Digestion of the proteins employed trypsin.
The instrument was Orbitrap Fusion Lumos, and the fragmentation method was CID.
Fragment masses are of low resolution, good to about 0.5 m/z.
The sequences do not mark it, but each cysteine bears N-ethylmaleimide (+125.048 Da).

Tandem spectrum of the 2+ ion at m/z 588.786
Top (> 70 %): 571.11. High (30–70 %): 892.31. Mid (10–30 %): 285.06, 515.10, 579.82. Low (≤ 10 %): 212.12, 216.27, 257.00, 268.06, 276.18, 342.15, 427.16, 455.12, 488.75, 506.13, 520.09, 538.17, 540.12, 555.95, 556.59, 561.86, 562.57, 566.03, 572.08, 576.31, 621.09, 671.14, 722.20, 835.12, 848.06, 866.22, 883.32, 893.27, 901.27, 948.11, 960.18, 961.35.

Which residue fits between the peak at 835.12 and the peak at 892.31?
The interval measures 57.19 and matches glycine (G), residue mass 57.02.

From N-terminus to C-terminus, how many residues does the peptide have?
10 residues.

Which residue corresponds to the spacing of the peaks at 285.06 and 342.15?
The gap equals 57.09 and corresponds to glycine (G), which has a residue mass of 57.02.

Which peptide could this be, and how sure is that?
FHGLTDTETR
Confidence: secure, 99%

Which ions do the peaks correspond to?
y8 (892.31), b2 (285.06), p-H2O++ (579.82), y9++ (515.10), y4 (506.13), y6 (722.20), y2 (276.18), b8 (901.27), y7 (835.12), b6 (671.14), b4 (455.12), y5 (621.09), b3 (342.15), a2 (257.00), a4 (427.16), y8 13C (893.27)

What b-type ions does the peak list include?
b2, b3, b4, b6 and b8.

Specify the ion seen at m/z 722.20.
You are looking at y6 at m/z 722.20, which corresponds to the last 6 residues (TDTETR), charge 1+.